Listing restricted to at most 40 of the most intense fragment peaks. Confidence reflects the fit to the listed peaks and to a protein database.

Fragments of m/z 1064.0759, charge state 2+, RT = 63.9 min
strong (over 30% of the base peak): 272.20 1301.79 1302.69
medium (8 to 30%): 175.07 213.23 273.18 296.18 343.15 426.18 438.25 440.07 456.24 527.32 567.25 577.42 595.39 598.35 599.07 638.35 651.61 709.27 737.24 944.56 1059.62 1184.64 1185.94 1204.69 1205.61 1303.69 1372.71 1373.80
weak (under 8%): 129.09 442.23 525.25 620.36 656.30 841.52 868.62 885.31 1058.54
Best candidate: LVADGVTVAPPPEALVHAQDK (strong)
Modified residues: none; Molecular formula: C95H155N25O30; Calculated mass: 2126.1372 Da; Error: +0.0 ppm; Share of listed intensity explained: 39%; Cleavages seen: 7 of 20; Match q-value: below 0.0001; Protein match: N5-carboxyaminoimidazole ribonucleotide synthase (purK, I7FHE6); Precursor neutral mass: 2126.137 Da
Fragment matches: 1301.79: y12; 1302.69: y12 13C; 638.35: b7-H2O; 598.35: y5; 456.24: b5; 213.23: b2; 1204.69: y11; 1372.71: y13; 438.25: b5-H2O; 651.61: y12++; 527.32: a6; 656.30: b7; 129.09: y1-H2O

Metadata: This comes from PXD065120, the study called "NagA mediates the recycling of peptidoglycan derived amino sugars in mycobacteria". The sample comes from Mycolicibacterium smegmatis. Proteins were cut into peptides with trypsin. The experiment used Orbitrap Fusion as its mass spectrometer. Low-resolution MS/MS; allow 0.5 m/z on fragment masses.